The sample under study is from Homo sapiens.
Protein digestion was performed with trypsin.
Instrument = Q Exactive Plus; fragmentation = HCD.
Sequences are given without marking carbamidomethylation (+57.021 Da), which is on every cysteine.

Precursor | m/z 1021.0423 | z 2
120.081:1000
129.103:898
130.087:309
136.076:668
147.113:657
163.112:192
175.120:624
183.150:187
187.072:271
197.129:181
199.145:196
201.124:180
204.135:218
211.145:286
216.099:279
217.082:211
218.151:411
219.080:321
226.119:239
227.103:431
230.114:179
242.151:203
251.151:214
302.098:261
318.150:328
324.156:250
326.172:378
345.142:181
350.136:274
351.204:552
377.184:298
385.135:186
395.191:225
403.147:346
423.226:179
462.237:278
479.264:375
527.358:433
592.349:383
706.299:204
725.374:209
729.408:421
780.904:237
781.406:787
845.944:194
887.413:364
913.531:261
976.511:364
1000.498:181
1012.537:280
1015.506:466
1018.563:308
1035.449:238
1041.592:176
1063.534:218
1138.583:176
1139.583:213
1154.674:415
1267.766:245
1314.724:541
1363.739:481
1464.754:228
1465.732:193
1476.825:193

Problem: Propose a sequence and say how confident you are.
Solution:
  DADTQDKILQALHLQFGK | 0.99

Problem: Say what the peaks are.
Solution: 147.113 = y1, 204.135 = y2, 351.204 = y3, 479.264 = y4, 592.349 = y5, 729.408 = y6, 913.531 = y8, 1041.592 = y9, 1154.674 = y10, 1267.766 = y11, 187.072 = b2, 302.098 = b3, 403.147 = b4, 887.413 = b8, 1000.498 = b9, 725.374 = b13²⁺, 845.944 = b15²⁺, 129.103 = y1-H2O, 130.087 = y1-NH3, 462.237 = y4-NH3, 385.135 = b4-H2O, 1012.537 = p-NH3²⁺, 345.142 = internal-DTQ, 120.081 = imm. F